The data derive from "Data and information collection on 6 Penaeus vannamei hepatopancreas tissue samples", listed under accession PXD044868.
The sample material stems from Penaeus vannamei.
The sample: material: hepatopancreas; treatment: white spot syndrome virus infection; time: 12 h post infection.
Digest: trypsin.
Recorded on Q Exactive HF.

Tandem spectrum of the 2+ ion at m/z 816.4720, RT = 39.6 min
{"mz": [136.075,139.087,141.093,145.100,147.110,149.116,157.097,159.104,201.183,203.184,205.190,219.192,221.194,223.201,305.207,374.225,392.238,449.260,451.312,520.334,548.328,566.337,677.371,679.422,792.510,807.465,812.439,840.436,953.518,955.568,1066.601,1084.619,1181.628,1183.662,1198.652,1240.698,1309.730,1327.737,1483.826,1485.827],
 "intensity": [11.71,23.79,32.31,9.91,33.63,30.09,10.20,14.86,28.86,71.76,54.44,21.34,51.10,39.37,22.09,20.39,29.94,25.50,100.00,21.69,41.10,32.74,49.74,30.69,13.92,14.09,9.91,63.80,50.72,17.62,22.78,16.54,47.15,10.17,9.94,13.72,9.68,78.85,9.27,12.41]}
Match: [iTRAQ8plex]-SGVEYIIDK[iTRAQ8plex] 0.99
Chemical formula: C60[13C]14H122N16[15N]2O22
Calculated monoisotopic mass: 1630.9391 Da
Precursor mass error: -5.9 ppm
Share of listed intensity explained: 52%
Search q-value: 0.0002
Organism: Penaeus vannamei
Measured neutral mass: 1630.929 Da
Order not fixed by the main ion series: none
Peak annotations: 451.312 [y1], 566.337 [y2], 679.422 [y3], 792.510 [y4], 955.568 [y5], 1084.619 [y6], 1183.662 [y7], 1240.698 [y8], 392.238 [b1], 449.260 [b2], 548.328 [b3], 677.371 [b4], 840.436 [b5], 953.518 [b6], 1066.601 [b7], 1181.628 [b8], 520.334 [a3], 812.439 [a5], 807.465 [precursor-H2O++], 157.097 [internal-GV], 136.075 [Y immonium]